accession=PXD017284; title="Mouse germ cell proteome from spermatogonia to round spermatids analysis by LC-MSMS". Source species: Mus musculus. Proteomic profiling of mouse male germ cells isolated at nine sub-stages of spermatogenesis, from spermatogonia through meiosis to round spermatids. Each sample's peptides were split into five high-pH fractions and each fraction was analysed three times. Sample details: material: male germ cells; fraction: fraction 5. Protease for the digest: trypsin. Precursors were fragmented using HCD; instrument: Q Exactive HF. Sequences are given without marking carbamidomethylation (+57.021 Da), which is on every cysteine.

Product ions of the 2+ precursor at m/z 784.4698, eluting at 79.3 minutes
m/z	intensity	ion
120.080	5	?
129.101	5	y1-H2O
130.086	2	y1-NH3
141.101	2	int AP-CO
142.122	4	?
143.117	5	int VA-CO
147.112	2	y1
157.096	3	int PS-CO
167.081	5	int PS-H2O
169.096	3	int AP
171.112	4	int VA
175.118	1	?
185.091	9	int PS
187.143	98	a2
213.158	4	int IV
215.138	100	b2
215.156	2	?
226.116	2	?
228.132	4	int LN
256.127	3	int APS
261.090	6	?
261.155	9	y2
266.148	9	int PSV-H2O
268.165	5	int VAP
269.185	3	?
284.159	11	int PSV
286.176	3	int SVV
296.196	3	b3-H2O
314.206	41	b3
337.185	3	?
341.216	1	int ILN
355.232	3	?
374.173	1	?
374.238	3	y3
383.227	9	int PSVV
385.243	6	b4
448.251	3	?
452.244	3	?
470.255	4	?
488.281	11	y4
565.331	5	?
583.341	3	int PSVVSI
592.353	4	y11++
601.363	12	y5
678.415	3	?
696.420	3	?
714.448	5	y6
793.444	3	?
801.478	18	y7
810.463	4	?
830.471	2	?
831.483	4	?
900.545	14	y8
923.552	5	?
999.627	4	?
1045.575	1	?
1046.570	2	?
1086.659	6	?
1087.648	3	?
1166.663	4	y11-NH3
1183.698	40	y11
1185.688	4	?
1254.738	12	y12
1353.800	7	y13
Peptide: TIVAPSVVSILNINK [99%]
Precursor mass error: -6.0 ppm
Share of listed intensity explained: 84%
Cleavages seen: 11 of 14
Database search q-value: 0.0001
Source protein: Kinesin-like protein KIF11 (Kif11, Q6P9P6)
Residues: 637-651
Species: Mus musculus
Order not shown by the fragments: T1-I2, P5-V7